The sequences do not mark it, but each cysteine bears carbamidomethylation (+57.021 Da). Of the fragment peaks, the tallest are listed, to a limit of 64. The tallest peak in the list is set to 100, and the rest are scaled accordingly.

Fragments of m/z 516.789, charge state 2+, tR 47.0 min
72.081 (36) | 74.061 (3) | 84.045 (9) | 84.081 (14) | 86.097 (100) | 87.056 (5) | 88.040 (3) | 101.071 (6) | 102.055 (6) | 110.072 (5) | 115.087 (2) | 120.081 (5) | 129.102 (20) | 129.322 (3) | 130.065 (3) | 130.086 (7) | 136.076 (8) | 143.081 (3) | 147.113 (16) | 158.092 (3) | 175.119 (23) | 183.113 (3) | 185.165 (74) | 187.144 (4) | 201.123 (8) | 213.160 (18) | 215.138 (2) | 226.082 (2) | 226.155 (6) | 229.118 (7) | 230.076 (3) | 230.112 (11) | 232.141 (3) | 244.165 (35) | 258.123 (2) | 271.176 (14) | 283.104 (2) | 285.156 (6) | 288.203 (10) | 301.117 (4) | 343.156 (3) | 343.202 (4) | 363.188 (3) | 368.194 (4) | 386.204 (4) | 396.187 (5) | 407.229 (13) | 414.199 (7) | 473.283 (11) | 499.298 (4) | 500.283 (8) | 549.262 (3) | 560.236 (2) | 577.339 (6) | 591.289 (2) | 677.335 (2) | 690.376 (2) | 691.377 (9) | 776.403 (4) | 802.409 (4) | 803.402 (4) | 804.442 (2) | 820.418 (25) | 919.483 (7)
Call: LVENGLYPK
Confidence: confident, 99%
Alternatives: -
Calculated monoisotopic mass: 1031.5651 Da | Explained intensity: 71% | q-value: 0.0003 | Source protein: Delta-aminolevulinic acid dehydratase (hemB, D8DTV1) | Protein positions: 177-185 | Measured neutral mass: 1031.563 Da
Fragment matches:
- 147.11: y1
- 244.17: y2
- 407.23: y3
- 577.34: y5
- 691.38: y6
- 820.42: y7
- 919.48: y8
- 213.16: b2
- 129.10: y1-H2O
- 130.09: y1-NH3
- 226.16: y2-H2O
- 802.41: y7-H2O
- 185.17: a2
- 201.12: VE-CO internal
- 229.12: VE internal
- 283.10: ENG-H2O internal
- 285.16: NGL internal
- 301.12: ENG internal
- 414.20: ENGL internal
- 72.08: imm V
- 84.05: imm E-H2O
- 84.08: imm K-NH3
- 86.10: imm L/I
- 87.06: imm N
- 102.06: imm E
- 136.08: imm Y

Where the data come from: The sample analysed here came from Segatella baroniae B14. Protease used: trypsin. MS2 spectra: HCD, acquired on Q Exactive HF.